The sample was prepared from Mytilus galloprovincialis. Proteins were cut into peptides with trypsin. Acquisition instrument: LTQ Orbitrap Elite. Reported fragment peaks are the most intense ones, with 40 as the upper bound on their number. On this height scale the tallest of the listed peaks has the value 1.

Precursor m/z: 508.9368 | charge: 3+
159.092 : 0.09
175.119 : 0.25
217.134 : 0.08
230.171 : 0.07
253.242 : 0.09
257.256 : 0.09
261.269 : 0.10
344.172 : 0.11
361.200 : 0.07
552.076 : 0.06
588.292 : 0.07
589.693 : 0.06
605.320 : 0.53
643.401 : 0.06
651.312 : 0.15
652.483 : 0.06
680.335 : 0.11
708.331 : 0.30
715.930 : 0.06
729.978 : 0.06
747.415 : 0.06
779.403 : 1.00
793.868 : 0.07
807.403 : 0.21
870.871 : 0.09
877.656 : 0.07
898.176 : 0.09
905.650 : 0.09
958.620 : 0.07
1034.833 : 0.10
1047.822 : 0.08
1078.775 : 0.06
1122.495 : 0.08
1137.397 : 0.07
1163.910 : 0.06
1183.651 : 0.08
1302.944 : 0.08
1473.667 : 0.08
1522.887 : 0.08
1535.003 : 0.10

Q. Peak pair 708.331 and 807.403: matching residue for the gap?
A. Delta = 99.072; match: valine (V) (residue mass 99.068).

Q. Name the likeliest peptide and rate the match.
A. TYRTEGVLPFWR (99%)

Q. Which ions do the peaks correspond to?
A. 159.092: imm W; 175.119: y1; 344.172: y2-NH3; 361.200: y2; 588.292: y4-NH3; 605.320: y4; 651.312: b5; 680.335: a6; 708.331: b6; 779.403: a7; 807.403: b7

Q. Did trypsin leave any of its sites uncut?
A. 1, namely after R3.

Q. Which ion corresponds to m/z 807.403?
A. m/z 807.403 is assigned as b7, that is, the first 7 residues (TYRTEGV), charge 1+.